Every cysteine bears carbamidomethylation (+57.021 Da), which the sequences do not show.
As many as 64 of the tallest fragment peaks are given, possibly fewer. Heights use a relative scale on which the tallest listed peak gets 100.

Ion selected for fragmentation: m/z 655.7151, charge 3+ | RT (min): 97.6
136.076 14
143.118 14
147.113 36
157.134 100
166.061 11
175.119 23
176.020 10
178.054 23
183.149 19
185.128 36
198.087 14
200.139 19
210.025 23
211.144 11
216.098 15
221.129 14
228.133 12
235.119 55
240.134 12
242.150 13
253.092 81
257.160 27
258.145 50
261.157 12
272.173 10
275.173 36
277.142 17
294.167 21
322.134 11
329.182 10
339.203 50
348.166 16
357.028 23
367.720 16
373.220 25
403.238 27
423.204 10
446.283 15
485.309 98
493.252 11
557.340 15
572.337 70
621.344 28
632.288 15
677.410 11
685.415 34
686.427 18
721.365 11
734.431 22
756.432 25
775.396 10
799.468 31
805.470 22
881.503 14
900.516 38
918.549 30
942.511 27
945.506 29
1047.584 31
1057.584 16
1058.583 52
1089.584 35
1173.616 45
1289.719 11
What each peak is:
ion	m/z
y1	147.113
a2	157.134
int. PI-CO	183.149
b2	185.128
int. TN-H2O	198.087
int. NI-CO	200.139
int. PI	211.144
int. TN	216.098
int. NI	228.133
int. IQ	242.150
y2-H2O	257.160
y2-NH3	258.145
y2	275.173
int. TNL	329.182
int. PIQ	339.203
b7^2	367.720
b8^2	403.238
y4	485.309
y5	572.337
b6	677.410
b7	734.431
y7	799.468
b8	805.470
y8	900.516
b9	918.549
y9	1047.584
Rank 1: ALKNIHGAIFTNLSPIQK
Probability: 0.99
Mods: none | Chemical formula: C90H149N25O24 | Mass error: +1.4 ppm | Cleavages seen: 11 of 17 | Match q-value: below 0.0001 | Protein's organism: Leishmania tarentolae | Order not fixed by the main ion series: A1-L2, K3-H6, N12-L13, P15-I16
Likely interfering peptide: HRPDGSVNM[+15.9949]GDDPHFWAQALPTR, 4+, precursor 655.81. Ions: y1 175.119, b2 294.167, y3 373.220, y5 557.340, y7 756.432, y8 942.511, y9 1089.584

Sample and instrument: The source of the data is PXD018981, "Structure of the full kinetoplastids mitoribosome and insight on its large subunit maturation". Organisms in this study: Leishmania tarentolae and Trypanosoma cruzi cruzi. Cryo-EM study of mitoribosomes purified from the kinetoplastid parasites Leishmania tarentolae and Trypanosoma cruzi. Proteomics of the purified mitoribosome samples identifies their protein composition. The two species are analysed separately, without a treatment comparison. The proteins were cleaved with trypsin. Run on Q Exactive.